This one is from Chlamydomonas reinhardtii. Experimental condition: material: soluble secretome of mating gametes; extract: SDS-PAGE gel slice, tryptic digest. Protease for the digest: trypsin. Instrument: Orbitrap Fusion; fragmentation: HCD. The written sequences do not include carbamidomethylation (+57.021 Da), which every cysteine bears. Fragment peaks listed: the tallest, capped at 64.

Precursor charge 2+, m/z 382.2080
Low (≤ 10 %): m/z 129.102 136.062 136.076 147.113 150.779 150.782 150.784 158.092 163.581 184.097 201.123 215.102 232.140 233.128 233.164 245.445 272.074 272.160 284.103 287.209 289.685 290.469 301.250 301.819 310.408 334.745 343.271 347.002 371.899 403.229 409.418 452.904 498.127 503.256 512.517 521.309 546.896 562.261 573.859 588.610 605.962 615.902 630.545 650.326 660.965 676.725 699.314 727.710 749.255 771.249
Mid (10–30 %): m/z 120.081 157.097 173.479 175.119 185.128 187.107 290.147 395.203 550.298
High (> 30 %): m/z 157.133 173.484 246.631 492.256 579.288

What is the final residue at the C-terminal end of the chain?
It is arginine (R).

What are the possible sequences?
AISPYGR - high

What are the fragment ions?
136.076 immonium Y; 157.133 a(2); 158.092 y(1)-NH3; 175.119 y(1); 185.128 b(2); 201.123 internal-IS; 232.140 y(2); 246.631 y(4)^2; 272.160 b(3); 290.147 y(5)^2; 395.203 y(3); 492.256 y(4); 562.261 y(5)-NH3; 579.288 y(5)

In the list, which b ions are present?
b2 and b3.

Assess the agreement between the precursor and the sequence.
m/z calculated: 382.2085. Resulting error: -1.3 ppm.

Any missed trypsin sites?
None were missed.